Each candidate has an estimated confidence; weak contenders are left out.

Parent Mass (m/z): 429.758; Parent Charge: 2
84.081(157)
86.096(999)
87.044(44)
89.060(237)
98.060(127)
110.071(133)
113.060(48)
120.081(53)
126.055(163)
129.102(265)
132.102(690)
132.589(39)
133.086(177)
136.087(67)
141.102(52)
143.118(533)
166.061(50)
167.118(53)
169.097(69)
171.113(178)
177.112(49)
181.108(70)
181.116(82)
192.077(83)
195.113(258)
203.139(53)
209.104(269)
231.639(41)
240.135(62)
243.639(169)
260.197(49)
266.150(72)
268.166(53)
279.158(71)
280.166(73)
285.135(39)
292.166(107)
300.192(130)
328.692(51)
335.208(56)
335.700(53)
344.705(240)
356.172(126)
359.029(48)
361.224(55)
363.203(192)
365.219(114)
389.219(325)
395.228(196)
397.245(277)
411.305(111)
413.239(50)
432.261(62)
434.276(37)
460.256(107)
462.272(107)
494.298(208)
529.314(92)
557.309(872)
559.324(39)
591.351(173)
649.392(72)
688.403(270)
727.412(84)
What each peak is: 132.102 = y1 +L; 203.139 = y2 +A; 300.192 = y3 +P; 397.245 = y4 +P; 494.298 = y5 +P; 591.351 = y6 +P; 688.403 = y7 +P; 171.113 = b2 +GL; 268.166 = b3 +P; 365.219 = b4 +P; 462.272 = b5 +P; 559.324 = b6 +P; 727.412 = b8 +PA; 143.118 = a2; 434.276 = a5; 266.150 = internal-PPA; 292.166 = internal-PPP; 363.203 = internal-PPPA; 389.219 = internal-PPPP; 460.256 = internal-PPPPA; 557.309 = internal-PPPPPA; 86.096 = imm(L/I)
Candidate peptides:
#1 GLPPPPPAL (firm)
Modified residues: none
Theoretical neutral mass: 857.5011 Da
Protein: PDZ domain-containing protein GIPC1 (GIPC1, O14908)
Precursor neutral mass: 857.501 Da

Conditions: Sample from Homo sapiens. Recorded for this sample: run type: fraction series; strain: SK-N-MC expressing HLA-A*02:01; material: cells; health: Ewing sarcoma; treatment: interferon gamma; dose: 100 IU/mL; time: 24 h; extract: HLA class I peptides (bb7.2 immunoprecipitation); fraction: 1. These are peptides measured without any protease digest. Which instrument and fragmentation? Orbitrap Fusion and HCD.